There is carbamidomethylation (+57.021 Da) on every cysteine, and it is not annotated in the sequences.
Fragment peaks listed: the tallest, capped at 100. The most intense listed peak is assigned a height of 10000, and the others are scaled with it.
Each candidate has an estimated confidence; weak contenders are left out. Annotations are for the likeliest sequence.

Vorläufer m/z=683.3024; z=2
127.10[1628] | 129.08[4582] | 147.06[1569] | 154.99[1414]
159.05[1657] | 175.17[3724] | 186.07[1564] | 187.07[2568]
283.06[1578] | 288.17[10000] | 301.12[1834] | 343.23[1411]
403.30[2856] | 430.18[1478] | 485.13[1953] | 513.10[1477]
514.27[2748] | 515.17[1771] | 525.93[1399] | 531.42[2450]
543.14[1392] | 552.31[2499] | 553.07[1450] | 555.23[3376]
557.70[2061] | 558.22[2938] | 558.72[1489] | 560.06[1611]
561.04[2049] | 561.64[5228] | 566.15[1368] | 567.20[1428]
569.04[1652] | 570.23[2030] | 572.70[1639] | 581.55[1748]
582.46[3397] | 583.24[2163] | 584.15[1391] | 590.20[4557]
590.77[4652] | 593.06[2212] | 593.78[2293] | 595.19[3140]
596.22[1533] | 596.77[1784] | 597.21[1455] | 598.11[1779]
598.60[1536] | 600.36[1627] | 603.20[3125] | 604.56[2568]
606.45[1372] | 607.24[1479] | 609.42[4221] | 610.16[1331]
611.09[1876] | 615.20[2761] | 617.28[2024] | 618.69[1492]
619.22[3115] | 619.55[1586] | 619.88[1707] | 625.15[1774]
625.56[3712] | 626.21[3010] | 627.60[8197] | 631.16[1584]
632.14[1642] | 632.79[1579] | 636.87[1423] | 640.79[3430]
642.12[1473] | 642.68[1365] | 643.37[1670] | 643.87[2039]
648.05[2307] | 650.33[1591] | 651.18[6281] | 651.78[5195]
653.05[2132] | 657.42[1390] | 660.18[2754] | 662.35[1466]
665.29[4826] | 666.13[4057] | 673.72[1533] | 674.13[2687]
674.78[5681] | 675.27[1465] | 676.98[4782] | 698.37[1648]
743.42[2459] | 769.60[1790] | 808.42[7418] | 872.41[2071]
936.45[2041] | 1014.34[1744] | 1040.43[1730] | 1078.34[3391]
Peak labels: 175.17 [y1] | 288.17 [y2] | 403.30 [y3] | 531.42 [y4] | 660.18 [y5] | 936.45 [y7] | 590.20 [y9++] | 187.07 [b2] | 301.12 [b3] | 430.18 [b4] | 1078.34 [b9] | 514.27 [y4-NH3] | 283.06 [b3-H2O] | 159.05 [a2] | 674.13 [prec-H2O++]
Proposed peptide: GENEEM(ox)EKDLR (prob. 0.99)
Monoisotopic mass: 1364.5878 Da; Precursor mass error: +1.8 ppm; Bonds covered: 8 of 10; Protein: Laminin subunit alpha-2 (LAMA2, P24043); Organism: Homo sapiens

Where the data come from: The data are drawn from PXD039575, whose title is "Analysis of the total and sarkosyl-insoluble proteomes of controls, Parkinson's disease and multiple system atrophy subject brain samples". Material from Homo sapiens was analysed. The sample: material: post-mortem brain tissue. Cleavage enzyme: trypsin. The instrument in this experiment was Orbitrap Fusion Lumos; ions were fragmented by HCD. The fragment scans are low resolution (about ±0.5 m/z).